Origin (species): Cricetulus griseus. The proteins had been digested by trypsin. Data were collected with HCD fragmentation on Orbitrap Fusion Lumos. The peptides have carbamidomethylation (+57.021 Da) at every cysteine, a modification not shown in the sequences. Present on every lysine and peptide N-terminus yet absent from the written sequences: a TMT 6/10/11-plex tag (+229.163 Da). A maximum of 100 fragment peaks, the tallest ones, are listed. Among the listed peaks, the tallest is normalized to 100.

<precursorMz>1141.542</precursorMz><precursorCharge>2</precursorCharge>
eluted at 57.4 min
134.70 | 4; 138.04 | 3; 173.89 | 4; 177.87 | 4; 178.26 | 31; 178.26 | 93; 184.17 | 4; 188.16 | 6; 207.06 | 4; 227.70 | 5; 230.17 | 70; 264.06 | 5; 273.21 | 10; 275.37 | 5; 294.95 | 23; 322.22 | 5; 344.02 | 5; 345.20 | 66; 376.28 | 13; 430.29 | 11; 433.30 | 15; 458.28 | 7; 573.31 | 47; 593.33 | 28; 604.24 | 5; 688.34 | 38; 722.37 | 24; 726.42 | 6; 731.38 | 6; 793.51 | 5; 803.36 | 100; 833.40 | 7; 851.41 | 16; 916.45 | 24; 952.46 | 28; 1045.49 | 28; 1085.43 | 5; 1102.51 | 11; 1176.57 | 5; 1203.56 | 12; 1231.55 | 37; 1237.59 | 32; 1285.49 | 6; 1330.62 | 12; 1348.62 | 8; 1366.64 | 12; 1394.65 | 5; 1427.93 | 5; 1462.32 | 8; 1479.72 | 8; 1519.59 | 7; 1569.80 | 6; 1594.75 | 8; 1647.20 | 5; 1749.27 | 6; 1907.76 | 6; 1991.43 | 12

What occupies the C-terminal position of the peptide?
K = lysine.

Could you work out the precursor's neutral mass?
From (m/z − 1.00728) × 2 we get 2281.069 Da.

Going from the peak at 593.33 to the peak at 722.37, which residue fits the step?
The separation is 129.04, consistent with glutamate (E) at residue mass 129.04.

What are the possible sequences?
DIDDDLEGEVTEECGK
P(correct): 0.99

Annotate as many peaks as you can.
| m/z | ion |
|---|---|
| 230.17 | intact tag |
| 345.20 | b(1) |
| 376.28 | y(1) |
| 430.29 | a(2) |
| 433.30 | y(2) |
| 458.28 | b(2) |
| 573.31 | b(3) |
| 593.33 | y(3) |
| 688.34 | b(4) |
| 722.37 | y(4) |
| 803.36 | b(5) |
| 833.40 | y(5)-H2O |
| 851.41 | y(5) |
| 916.45 | b(6) |
| 952.46 | y(6) |
| 1045.49 | b(7) |
| 1102.51 | b(8) |
| 1203.56 | a(9) |
| 1231.55 | b(9) |
| 1237.59 | y(9) |
| 1330.62 | b(10) |
| 1348.62 | y(10)-H2O |
| 1366.64 | y(10) |
| 1479.72 | y(11) |
| 1594.75 | y(12) |

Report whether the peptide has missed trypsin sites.
Zero.

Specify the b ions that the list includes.
b1, b2, b3, b4, b5, b6, b7, b8, b9 and b10.

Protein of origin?
Poly(U)-binding-splicing factor PUF60 (Puf60, A0A8C2MFY3), residues 479 to 494 (not unique: other genes encoding it, 1).